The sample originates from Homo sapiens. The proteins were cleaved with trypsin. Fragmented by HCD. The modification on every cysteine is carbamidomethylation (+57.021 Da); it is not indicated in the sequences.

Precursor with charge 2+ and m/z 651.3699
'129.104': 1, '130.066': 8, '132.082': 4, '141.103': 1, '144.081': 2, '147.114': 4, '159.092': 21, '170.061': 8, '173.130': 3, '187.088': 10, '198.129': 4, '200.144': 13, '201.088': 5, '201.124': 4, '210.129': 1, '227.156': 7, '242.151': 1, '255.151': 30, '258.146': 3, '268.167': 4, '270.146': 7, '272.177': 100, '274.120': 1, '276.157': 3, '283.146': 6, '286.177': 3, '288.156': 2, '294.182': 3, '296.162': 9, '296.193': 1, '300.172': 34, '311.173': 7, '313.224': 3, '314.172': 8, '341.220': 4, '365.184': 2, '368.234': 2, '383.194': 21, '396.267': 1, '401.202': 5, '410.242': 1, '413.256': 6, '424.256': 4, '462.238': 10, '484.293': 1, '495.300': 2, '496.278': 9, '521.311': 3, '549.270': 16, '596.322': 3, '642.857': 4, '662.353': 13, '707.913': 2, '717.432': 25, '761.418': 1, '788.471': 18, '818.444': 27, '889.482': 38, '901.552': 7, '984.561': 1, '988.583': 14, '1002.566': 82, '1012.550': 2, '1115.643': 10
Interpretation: WILAGVLSWEK (confident, 99%)
Formula: C64H96N14O15
Mass error: +5.6 ppm
Intensity explained: 59%
Organism: Homo sapiens
Measured neutral mass: 1300.725 Da
Fragment ions:
a2 272.177
y9 1002.566
y8 889.482
b2 300.172
y7 818.444
W immonium 159.092
y4 549.270
y5 662.353
y3 462.238
y10 1115.643
b3 413.256
parent-NH3 2+ 642.857
internal LAGV 341.220
internal LS 201.124
y1 147.114
y2 276.157
internal LS-CO 173.130
y2-H2O 258.146
y1-H2O 129.104
internal SW 274.120
y9-H2O 984.561
internal LAG 242.151
y6 761.418
b4 484.293